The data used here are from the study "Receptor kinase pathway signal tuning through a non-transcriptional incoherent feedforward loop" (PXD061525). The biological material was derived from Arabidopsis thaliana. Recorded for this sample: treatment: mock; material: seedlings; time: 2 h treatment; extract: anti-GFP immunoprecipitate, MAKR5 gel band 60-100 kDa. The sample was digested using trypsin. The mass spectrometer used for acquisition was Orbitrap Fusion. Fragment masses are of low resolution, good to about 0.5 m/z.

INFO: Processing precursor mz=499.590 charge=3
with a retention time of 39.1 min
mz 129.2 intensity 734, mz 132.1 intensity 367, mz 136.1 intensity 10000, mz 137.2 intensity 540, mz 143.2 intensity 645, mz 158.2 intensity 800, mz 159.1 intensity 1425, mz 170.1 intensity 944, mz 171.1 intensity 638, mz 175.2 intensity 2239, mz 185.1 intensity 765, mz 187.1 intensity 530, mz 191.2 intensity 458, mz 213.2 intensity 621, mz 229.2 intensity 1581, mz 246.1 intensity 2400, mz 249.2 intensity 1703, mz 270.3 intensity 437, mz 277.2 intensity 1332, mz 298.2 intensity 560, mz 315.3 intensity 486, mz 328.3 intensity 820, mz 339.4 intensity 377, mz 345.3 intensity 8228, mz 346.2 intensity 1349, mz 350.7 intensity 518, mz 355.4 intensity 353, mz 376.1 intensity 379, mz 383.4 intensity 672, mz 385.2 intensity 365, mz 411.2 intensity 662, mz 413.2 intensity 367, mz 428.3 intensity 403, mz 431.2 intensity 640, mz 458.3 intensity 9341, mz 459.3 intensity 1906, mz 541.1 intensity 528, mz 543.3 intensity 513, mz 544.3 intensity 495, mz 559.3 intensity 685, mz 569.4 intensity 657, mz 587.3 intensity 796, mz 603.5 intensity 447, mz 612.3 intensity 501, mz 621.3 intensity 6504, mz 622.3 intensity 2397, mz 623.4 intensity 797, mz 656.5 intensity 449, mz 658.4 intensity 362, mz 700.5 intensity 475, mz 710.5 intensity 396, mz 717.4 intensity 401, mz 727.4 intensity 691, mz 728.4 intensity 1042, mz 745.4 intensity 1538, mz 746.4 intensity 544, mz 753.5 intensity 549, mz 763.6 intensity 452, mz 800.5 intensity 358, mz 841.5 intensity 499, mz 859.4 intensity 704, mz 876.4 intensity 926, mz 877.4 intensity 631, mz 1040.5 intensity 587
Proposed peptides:
- WKLDDSMYLVAR (0.99)
Modified residues: none
Chemical formula: C68H105N17O19S
Explained intensity: 68%
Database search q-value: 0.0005
Order not shown by the fragments: W1-K2
What each peak is: 175.2 [y1+], 246.1 [y2+], 345.3 [y3+], 458.3 [y4+], 621.3 [y5+], 315.3 [b2+], 428.3 [b3+], 543.3 [b4+], 658.4 [b5+], 745.4 [b6+], 876.4 [b7+], 229.2 [y2-NH3+], 328.3 [y3-NH3+], 298.2 [b2-NH3+], 727.4 [b6-H2O+], 859.4 [b7-NH3+], 158.2 [y1-NH3+ or b2++], 136.1 [Imm-Y], 159.1 [Imm-W], 459.3 [y4+ M+1], 622.3 [y5+ M+1], 746.4 [b6+ M+1], 877.4 [b7+ M+1]